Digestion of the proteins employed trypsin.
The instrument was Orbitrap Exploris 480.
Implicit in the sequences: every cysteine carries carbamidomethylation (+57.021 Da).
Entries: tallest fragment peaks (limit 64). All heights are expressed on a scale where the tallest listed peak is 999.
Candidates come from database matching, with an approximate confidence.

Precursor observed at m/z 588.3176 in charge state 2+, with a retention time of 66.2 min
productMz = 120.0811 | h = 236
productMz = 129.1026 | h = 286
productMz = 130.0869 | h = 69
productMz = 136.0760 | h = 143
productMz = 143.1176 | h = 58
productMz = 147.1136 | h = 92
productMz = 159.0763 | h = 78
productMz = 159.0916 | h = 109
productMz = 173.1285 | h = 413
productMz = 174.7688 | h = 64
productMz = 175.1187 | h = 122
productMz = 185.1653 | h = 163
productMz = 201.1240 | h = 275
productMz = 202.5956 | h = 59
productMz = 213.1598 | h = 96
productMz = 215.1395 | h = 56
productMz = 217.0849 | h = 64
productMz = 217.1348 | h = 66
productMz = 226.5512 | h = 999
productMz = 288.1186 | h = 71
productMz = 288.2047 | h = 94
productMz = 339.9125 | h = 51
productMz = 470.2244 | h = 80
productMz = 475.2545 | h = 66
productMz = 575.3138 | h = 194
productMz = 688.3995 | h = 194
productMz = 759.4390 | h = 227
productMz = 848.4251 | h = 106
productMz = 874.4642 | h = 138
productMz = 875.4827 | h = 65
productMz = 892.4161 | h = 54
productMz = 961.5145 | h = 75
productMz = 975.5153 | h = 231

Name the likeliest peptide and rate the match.
SLTDAITGELR 99%

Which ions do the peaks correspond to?
a2 (173.13); y1 (175.12); b2 (201.12); internal TDA (288.12); y2 (288.20); b5-H2O (470.22); y5 (575.31); y6 (688.40); y7 (759.44); y8 (874.46); y9 (975.52)

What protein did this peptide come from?
VPS9 domain-containing protein (FOMPIDRAFT_1035677, S8EDJ8, Fomitopsis schrenkii), residues 381 to 391.

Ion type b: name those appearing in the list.
b2.